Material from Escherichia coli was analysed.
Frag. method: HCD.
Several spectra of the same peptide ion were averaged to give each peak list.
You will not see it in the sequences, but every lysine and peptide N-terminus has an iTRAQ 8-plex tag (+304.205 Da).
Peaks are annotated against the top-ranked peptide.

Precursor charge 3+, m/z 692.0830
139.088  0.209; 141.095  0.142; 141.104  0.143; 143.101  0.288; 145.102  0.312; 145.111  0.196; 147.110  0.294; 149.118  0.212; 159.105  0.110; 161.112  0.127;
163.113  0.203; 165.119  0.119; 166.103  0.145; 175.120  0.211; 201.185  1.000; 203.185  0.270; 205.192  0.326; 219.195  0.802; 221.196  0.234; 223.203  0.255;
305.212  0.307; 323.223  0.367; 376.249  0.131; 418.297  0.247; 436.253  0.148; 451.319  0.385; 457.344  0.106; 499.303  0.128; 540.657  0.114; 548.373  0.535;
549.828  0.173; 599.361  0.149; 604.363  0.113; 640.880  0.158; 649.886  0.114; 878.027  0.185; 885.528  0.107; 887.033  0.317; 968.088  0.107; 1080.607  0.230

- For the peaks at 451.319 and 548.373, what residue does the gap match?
  The step is 97.054; proline (P) has residue mass 97.053 and matches it.

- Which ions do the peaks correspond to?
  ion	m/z
y1 +K	451.319
y2 +P	548.373
b1 +M	436.253
b3(2+) +KE	499.303
b4(2+) +T	549.828
b5(2+) +V	599.361
b6(2+) +T	649.886
b6-18(2+)	640.880
tag ion	305.212

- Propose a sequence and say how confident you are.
  1. MKETVTVEPK [near certain, 99%]

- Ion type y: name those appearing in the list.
  y1 and y2.

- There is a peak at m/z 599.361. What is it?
  Ion: b5(2+). m/z: 599.361. Corresponds to the first 5 residues (MKETV), charge 2+.